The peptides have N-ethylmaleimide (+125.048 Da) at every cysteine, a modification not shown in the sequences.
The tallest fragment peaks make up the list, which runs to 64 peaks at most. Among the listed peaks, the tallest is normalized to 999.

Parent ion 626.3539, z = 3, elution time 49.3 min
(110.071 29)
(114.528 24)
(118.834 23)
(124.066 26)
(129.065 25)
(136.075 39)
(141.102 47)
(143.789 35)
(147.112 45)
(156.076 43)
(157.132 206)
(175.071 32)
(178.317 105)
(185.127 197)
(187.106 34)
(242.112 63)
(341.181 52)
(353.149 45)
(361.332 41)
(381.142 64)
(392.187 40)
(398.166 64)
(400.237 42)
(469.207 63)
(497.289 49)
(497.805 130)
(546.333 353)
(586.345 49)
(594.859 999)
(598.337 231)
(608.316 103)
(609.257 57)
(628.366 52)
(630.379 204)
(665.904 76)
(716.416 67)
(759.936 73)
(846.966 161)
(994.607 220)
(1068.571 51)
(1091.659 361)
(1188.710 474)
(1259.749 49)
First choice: LASSSTAAPPPLRPPLSSK
Estimated probability: 99%
Chemical formula: C83H141N23O26; Calculated monoisotopic mass: 1876.0418 Da; Intensity explained: 74%; Backbone bonds with an ion: 10 of 18; Species: Rhodotorula toruloides; Observed mass: 1876.040 Da; Order not shown by the fragments: L1-A2, P11-R13, P14-S18
Annotation:
147.112  y(1)
628.366  y(6)
994.607  y(9)
497.805  y(9)++
1091.659  y(10)
546.333  y(10)++
1188.710  y(11)
594.859  y(11)++
1259.749  y(12)
630.379  y(12)++
665.904  y(13)++
716.416  y(14)++
759.936  y(15)++
846.966  y(17)++
185.127  b(2)
586.345  y(11)-NH3++
341.181  b(4)-H2O
157.132  a(2)
175.071  int SS

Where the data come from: The study's record names Yarrowia lipolytica and Rhodotorula toruloides. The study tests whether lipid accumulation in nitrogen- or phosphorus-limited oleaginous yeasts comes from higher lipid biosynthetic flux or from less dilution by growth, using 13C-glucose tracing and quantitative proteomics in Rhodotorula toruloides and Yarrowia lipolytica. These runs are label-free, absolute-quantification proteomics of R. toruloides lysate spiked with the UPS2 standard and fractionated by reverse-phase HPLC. The digest was prepared with trypsin. Ion dissociation was performed by HCD.